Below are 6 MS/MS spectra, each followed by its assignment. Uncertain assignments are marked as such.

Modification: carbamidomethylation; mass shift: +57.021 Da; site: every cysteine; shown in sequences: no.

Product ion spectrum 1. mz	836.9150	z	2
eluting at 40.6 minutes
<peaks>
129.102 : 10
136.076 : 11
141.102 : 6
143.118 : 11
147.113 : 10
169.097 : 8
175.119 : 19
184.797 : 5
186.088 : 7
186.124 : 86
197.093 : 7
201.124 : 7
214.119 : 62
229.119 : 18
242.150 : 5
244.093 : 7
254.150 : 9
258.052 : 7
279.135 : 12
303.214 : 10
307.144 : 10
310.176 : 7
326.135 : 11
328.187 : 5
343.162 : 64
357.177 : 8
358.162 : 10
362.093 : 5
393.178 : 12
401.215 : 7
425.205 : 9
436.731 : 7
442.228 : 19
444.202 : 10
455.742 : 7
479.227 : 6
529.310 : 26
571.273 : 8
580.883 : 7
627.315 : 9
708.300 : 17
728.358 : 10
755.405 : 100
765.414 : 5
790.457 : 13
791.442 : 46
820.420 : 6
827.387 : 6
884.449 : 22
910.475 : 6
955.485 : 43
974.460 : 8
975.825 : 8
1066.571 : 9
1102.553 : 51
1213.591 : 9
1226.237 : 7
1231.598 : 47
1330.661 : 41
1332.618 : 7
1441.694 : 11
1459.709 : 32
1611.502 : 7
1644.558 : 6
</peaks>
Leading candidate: NVEVEFAEPEPERK (0.99)
Ion assignments:
<peaks>
129.102 : 10 y1-H2O
136.076 : 11 n/a
141.102 : 6 n/a
143.118 : 11 n/a
147.113 : 10 y1
169.097 : 8 n/a
175.119 : 19 n/a
184.797 : 5 n/a
186.088 : 7 n/a
186.124 : 86 a2
197.093 : 7 b2-NH3
201.124 : 7 internal VE-CO
214.119 : 62 b2
229.119 : 18 internal VE
242.150 : 5 n/a
244.093 : 7 n/a
254.150 : 9 n/a
258.052 : 7 n/a
279.135 : 12 n/a
303.214 : 10 y2
307.144 : 10 n/a
310.176 : 7 internal VEV-H2O
326.135 : 11 b3-NH3
328.187 : 5 internal VEV
343.162 : 64 b3
357.177 : 8 n/a
358.162 : 10 internal EVE
362.093 : 5 n/a
393.178 : 12 n/a
401.215 : 7 n/a
425.205 : 9 b4-NH3
436.731 : 7 n/a
442.228 : 19 b4
444.202 : 10 n/a
455.742 : 7 n/a
479.227 : 6 n/a
529.310 : 26 y4
571.273 : 8 b5
580.883 : 7 n/a
627.315 : 9 n/a
708.300 : 17 n/a
728.358 : 10 n/a
755.405 : 100 y6
765.414 : 5 n/a
790.457 : 13 n/a
791.442 : 46 n/a
820.420 : 6 n/a
827.387 : 6 n/a
884.449 : 22 y7
910.475 : 6 n/a
955.485 : 43 y8
974.460 : 8 n/a
975.825 : 8 n/a
1066.571 : 9 n/a
1102.553 : 51 y9
1213.591 : 9 y10-H2O
1226.237 : 7 n/a
1231.598 : 47 y10
1330.661 : 41 y11
1332.618 : 7 n/a
1441.694 : 11 y12-H2O
1459.709 : 32 y12
1611.502 : 7 n/a
1644.558 : 6 n/a
</peaks>

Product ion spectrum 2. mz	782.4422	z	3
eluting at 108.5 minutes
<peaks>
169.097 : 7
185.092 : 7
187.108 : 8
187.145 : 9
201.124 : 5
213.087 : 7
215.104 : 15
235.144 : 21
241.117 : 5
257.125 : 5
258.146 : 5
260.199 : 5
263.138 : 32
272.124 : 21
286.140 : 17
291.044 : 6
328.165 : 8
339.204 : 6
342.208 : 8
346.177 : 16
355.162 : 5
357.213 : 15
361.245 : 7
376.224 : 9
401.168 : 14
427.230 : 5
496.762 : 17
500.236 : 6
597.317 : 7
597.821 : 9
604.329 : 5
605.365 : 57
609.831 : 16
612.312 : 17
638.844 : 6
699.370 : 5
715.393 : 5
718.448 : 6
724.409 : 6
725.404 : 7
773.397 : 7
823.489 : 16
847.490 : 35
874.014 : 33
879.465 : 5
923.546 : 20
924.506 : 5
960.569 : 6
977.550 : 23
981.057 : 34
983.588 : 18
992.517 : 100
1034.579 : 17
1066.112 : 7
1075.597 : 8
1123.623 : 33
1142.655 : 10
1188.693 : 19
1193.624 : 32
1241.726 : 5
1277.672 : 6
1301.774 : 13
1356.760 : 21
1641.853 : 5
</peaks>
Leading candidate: VN[Deamidated]GLDVTSLRPFDLVIPFTIK (0.99)
Ion assignments:
<peaks>
169.097 : 7 n/a
185.092 : 7 n/a
187.108 : 8 a2
187.145 : 9 n/a
201.124 : 5 n/a
213.087 : 7 n/a
215.104 : 15 b2
235.144 : 21 n/a
241.117 : 5 n/a
257.125 : 5 n/a
258.146 : 5 n/a
260.199 : 5 y2
263.138 : 32 n/a
272.124 : 21 b3
286.140 : 17 internal N[Deamidated]GL
291.044 : 6 n/a
328.165 : 8 internal PFT-H2O
339.204 : 6 n/a
342.208 : 8 n/a
346.177 : 16 internal PFT
355.162 : 5 n/a
357.213 : 15 n/a
361.245 : 7 y3
376.224 : 9 n/a
401.168 : 14 internal N[Deamidated]GLD
427.230 : 5 n/a
496.762 : 17 n/a
500.236 : 6 b5
597.317 : 7 n/a
597.821 : 9 n/a
604.329 : 5 n/a
605.365 : 57 y5
609.831 : 16 n/a
612.312 : 17 n/a
638.844 : 6 n/a
699.370 : 5 n/a
715.393 : 5 n/a
718.448 : 6 y6
724.409 : 6 n/a
725.404 : 7 n/a
773.397 : 7 n/a
823.489 : 16 y14^2
847.490 : 35 n/a
874.014 : 33 y15^2
879.465 : 5 n/a
923.546 : 20 y16^2
924.506 : 5 n/a
960.569 : 6 n/a
977.550 : 23 n/a
981.057 : 34 y17^2
983.588 : 18 n/a
992.517 : 100 n/a
1034.579 : 17 n/a
1066.112 : 7 y19^2
1075.597 : 8 n/a
1123.623 : 33 y20^2
1142.655 : 10 n/a
1188.693 : 19 n/a
1193.624 : 32 n/a
1241.726 : 5 n/a
1277.672 : 6 n/a
1301.774 : 13 n/a
1356.760 : 21 n/a
1641.853 : 5 n/a
</peaks>

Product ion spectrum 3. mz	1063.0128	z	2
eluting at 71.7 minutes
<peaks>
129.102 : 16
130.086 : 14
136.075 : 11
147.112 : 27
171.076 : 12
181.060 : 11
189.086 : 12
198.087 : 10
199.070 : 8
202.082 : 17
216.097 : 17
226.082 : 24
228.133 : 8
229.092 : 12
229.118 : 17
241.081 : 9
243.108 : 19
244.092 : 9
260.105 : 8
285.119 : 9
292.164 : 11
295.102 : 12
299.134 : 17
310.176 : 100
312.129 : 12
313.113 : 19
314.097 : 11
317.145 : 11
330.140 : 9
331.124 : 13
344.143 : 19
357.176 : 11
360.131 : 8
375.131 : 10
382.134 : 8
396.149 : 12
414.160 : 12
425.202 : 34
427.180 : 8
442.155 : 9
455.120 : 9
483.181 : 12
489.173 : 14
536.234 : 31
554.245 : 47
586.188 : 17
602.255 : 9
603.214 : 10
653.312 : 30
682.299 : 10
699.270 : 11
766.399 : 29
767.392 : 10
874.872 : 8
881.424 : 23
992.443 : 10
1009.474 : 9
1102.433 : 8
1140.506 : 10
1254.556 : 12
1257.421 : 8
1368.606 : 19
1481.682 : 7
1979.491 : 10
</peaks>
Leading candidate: RLDSELRN[Deamidated]MQDLVEDYK (0.90)
Ion assignments:
<peaks>
129.102 : 16 y1-H2O
130.086 : 14 y1-NH3
136.075 : 11 Imm-Y
147.112 : 27 y1
171.076 : 12 n/a
181.060 : 11 n/a
189.086 : 12 n/a
198.087 : 10 n/a
199.070 : 8 n/a
202.082 : 17 n/a
216.097 : 17 n/a
226.082 : 24 n/a
228.133 : 8 n/a
229.092 : 12 n/a
229.118 : 17 n/a
241.081 : 9 n/a
243.108 : 19 n/a
244.092 : 9 n/a
260.105 : 8 n/a
285.119 : 9 n/a
292.164 : 11 y2-H2O
295.102 : 12 n/a
299.134 : 17 n/a
310.176 : 100 y2
312.129 : 12 n/a
313.113 : 19 n/a
314.097 : 11 n/a
317.145 : 11 n/a
330.140 : 9 n/a
331.124 : 13 n/a
344.143 : 19 internal VED
357.176 : 11 internal QDL
360.131 : 8 n/a
375.131 : 10 internal N[Deamidated]MQ
382.134 : 8 n/a
396.149 : 12 n/a
414.160 : 12 n/a
425.202 : 34 y3
427.180 : 8 n/a
442.155 : 9 n/a
455.120 : 9 n/a
483.181 : 12 n/a
489.173 : 14 n/a
536.234 : 31 y4-H2O
554.245 : 47 y4
586.188 : 17 n/a
602.255 : 9 n/a
603.214 : 10 n/a
653.312 : 30 y5
682.299 : 10 n/a
699.270 : 11 n/a
766.399 : 29 y6
767.392 : 10 n/a
874.872 : 8 n/a
881.424 : 23 y7
992.443 : 10 n/a
1009.474 : 9 y8
1102.433 : 8 n/a
1140.506 : 10 n/a
1254.556 : 12 n/a
1257.421 : 8 n/a
1368.606 : 19 n/a
1481.682 : 7 n/a
1979.491 : 10 n/a
</peaks>

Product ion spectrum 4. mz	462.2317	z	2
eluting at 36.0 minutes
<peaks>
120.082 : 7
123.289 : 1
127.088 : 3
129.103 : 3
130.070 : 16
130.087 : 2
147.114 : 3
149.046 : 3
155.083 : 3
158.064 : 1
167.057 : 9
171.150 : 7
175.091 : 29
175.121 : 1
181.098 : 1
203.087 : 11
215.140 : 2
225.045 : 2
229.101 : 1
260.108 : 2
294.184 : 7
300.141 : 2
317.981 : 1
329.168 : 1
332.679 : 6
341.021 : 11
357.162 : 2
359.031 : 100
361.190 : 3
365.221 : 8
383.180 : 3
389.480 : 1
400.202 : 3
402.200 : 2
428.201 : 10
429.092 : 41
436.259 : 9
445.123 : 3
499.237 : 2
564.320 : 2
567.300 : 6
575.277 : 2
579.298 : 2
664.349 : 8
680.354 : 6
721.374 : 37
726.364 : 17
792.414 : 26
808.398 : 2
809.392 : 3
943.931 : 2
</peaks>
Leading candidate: MAGPMAAFK (0.99)
Ion assignments:
<peaks>
120.082 : 7 Imm-F
123.289 : 1 n/a
127.088 : 3 n/a
129.103 : 3 y1-H2O
130.070 : 16 n/a
130.087 : 2 y1-NH3
147.114 : 3 y1
149.046 : 3 n/a
155.083 : 3 n/a
158.064 : 1 n/a
167.057 : 9 n/a
171.150 : 7 n/a
175.091 : 29 a2
175.121 : 1 n/a
181.098 : 1 n/a
203.087 : 11 b2
215.140 : 2 n/a
225.045 : 2 n/a
229.101 : 1 n/a
260.108 : 2 b3
294.184 : 7 y2
300.141 : 2 internal PMA
317.981 : 1 n/a
329.168 : 1 a4
332.679 : 6 y6^2
341.021 : 11 n/a
357.162 : 2 b4
359.031 : 100 n/a
361.190 : 3 y7^2
365.221 : 8 y3
383.180 : 3 n/a
389.480 : 1 n/a
400.202 : 3 n/a
402.200 : 2 n/a
428.201 : 10 n/a
429.092 : 41 n/a
436.259 : 9 y4
445.123 : 3 n/a
499.237 : 2 n/a
564.320 : 2 n/a
567.300 : 6 y5
575.277 : 2 n/a
579.298 : 2 n/a
664.349 : 8 y6
680.354 : 6 n/a
721.374 : 37 y7
726.364 : 17 n/a
792.414 : 26 y8
808.398 : 2 n/a
809.392 : 3 n/a
943.931 : 2 n/a
</peaks>

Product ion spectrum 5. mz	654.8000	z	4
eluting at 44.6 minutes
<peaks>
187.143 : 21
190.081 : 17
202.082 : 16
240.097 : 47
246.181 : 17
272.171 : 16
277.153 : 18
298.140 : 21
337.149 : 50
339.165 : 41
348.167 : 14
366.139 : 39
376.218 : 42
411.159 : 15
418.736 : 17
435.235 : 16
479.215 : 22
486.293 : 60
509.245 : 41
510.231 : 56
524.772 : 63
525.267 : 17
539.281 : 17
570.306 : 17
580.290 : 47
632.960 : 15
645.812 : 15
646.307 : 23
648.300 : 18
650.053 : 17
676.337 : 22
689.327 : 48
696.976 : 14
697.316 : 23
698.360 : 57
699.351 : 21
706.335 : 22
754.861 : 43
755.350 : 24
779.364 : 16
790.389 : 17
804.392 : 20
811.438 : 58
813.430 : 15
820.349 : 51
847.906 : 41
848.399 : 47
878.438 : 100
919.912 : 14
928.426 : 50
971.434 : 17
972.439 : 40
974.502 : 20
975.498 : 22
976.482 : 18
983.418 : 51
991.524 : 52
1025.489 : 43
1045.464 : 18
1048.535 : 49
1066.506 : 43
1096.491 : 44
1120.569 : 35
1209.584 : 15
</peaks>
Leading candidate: QQGNVFSCSVMHEALHNHYTQK at M+1 (0.70) or Q[Deamidated]QGNVFSCSVMHEALHNHYTQK (0.10) or QQGNVFSCSVMHEALHN[Deamidated]HYTQK (0.05)
Ion assignments, assuming the first:
<peaks>
187.143 : 21 n/a
190.081 : 17 n/a
202.082 : 16 n/a
240.097 : 47 b2-NH3
246.181 : 17 n/a
272.171 : 16 n/a
277.153 : 18 n/a
298.140 : 21 n/a
337.149 : 50 n/a
339.165 : 41 n/a
348.167 : 14 n/a
366.139 : 39 n/a
376.218 : 42 y3
411.159 : 15 b4-NH3
418.736 : 17 n/a
435.235 : 16 n/a
479.215 : 22 n/a
486.293 : 60 n/a
509.245 : 41 b5-H2O
510.231 : 56 b5-NH3
524.772 : 63 n/a
525.267 : 17 n/a
539.281 : 17 y4
570.306 : 17 n/a
580.290 : 47 n/a
632.960 : 15 n/a
645.812 : 15 n/a
646.307 : 23 n/a
648.300 : 18 n/a
650.053 : 17 parent-H2O^4
676.337 : 22 y5
689.327 : 48 y11^2
696.976 : 14 y17^3
697.316 : 23 y17^3 isotope
698.360 : 57 n/a
699.351 : 21 n/a
706.335 : 22 n/a
754.861 : 43 y12^2
755.350 : 24 n/a
779.364 : 16 n/a
790.389 : 17 y6
804.392 : 20 y13^2
811.438 : 58 n/a
813.430 : 15 n/a
820.349 : 51 n/a
847.906 : 41 y14^2
848.399 : 47 n/a
878.438 : 100 n/a
919.912 : 14 n/a
928.426 : 50 n/a
971.434 : 17 y16^2
972.439 : 40 n/a
974.502 : 20 n/a
975.498 : 22 n/a
976.482 : 18 n/a
983.418 : 51 n/a
991.524 : 52 n/a
1025.489 : 43 n/a
1045.464 : 18 n/a
1048.535 : 49 n/a
1066.506 : 43 n/a
1096.491 : 44 n/a
1120.569 : 35 n/a
1209.584 : 15 n/a
</peaks>

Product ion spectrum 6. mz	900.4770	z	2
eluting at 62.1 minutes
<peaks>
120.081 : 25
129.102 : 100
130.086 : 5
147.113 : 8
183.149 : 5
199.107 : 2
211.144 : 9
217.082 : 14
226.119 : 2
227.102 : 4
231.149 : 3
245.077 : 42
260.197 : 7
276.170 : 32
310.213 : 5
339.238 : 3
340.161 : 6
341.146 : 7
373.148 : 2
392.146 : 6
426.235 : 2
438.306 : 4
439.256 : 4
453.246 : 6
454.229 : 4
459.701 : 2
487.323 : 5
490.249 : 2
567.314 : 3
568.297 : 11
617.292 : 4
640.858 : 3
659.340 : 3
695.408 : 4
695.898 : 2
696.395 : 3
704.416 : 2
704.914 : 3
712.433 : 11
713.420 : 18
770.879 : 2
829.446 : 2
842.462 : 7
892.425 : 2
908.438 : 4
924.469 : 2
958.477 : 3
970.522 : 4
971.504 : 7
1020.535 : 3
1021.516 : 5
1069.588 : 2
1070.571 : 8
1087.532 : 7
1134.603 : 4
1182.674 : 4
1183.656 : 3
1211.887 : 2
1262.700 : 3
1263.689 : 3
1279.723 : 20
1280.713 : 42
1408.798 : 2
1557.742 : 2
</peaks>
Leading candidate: DEFKPLVEEPQ[Deamidated]NLIK (0.98)
Ion assignments:
<peaks>
120.081 : 25 Imm-F
129.102 : 100 y1-H2O
130.086 : 5 y1-NH3
147.113 : 8 y1
183.149 : 5 internal PL-CO
199.107 : 2 internal EP-CO
211.144 : 9 internal PL
217.082 : 14 a2
226.119 : 2 n/a
227.102 : 4 internal EP
231.149 : 3 n/a
245.077 : 42 b2
260.197 : 7 y2
276.170 : 32 internal FK
310.213 : 5 internal PLV
339.238 : 3 internal KPL
340.161 : 6 n/a
341.146 : 7 internal PQ[Deamidated]N
373.148 : 2 n/a
392.146 : 6 b3
426.235 : 2 n/a
438.306 : 4 internal KPLV
439.256 : 4 internal PLVE
453.246 : 6 n/a
454.229 : 4 internal PQ[Deamidated]NL
459.701 : 2 n/a
487.323 : 5 y4
490.249 : 2 n/a
567.314 : 3 internal PQ[Deamidated]NLI
568.297 : 11 internal PLVEE
617.292 : 4 b5
640.858 : 3 y11^2
659.340 : 3 n/a
695.408 : 4 n/a
695.898 : 2 y12-H2O^2
696.395 : 3 y6-NH3
704.416 : 2 n/a
704.914 : 3 n/a
712.433 : 11 n/a
713.420 : 18 y6
770.879 : 2 b13^2
829.446 : 2 b7
842.462 : 7 y7
892.425 : 2 n/a
908.438 : 4 n/a
924.469 : 2 n/a
958.477 : 3 n/a
970.522 : 4 n/a
971.504 : 7 y8
1020.535 : 3 n/a
1021.516 : 5 n/a
1069.588 : 2 n/a
1070.571 : 8 y9
1087.532 : 7 b9
1134.603 : 4 n/a
1182.674 : 4 n/a
1183.656 : 3 y10
1211.887 : 2 n/a
1262.700 : 3 y11-H2O
1263.689 : 3 y11-NH3
1279.723 : 20 n/a
1280.713 : 42 y11
1408.798 : 2 y12
1557.742 : 2 n/a
</peaks>

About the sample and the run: Organism(s): Homo sapiens. Fragmentation method: HCD.